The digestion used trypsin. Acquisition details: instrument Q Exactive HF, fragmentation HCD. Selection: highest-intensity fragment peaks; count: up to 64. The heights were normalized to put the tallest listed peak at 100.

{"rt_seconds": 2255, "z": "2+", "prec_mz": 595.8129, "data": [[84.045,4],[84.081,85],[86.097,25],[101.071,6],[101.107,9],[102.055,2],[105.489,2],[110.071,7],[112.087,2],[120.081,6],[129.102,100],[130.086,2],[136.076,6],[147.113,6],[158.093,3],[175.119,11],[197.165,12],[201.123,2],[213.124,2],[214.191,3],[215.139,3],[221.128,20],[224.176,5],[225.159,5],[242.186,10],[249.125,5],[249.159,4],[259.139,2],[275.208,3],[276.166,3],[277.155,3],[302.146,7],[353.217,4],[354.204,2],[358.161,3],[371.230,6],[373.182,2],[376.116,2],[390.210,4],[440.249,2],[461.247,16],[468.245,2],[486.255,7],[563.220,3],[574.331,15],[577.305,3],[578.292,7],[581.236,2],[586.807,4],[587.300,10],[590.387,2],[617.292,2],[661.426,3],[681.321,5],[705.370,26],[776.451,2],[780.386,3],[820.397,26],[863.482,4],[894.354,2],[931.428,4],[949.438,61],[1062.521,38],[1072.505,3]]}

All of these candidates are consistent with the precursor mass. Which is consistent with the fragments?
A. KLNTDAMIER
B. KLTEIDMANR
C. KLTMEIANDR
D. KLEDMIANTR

D, i.e. KLEDMIANTR.

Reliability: 0.99
Peak assignments:
mz,ion
175.119,y1
276.166,y2
390.210,y3
461.247,y4
574.331,y5
705.370,y6
820.397,y7
949.438,y8
1062.521,y9
242.186,b2
371.230,b3
486.255,b4
617.292,b5
158.093,y1-NH3
259.139,y2-NH3
373.182,y3-NH3
931.428,y8-H2O
224.176,b2-H2O
225.159,b2-NH3
353.217,b3-H2O
354.204,b3-NH3
468.245,b4-H2O
101.107,a1
214.191,a2
586.807,p-H2O++
587.300,p-NH3++
358.161,int(LED)
376.116,int(EDM)
84.045,imm E-H2O
84.081,imm K-NH3
86.097,imm L/I
102.055,imm E
112.087,imm R-NH3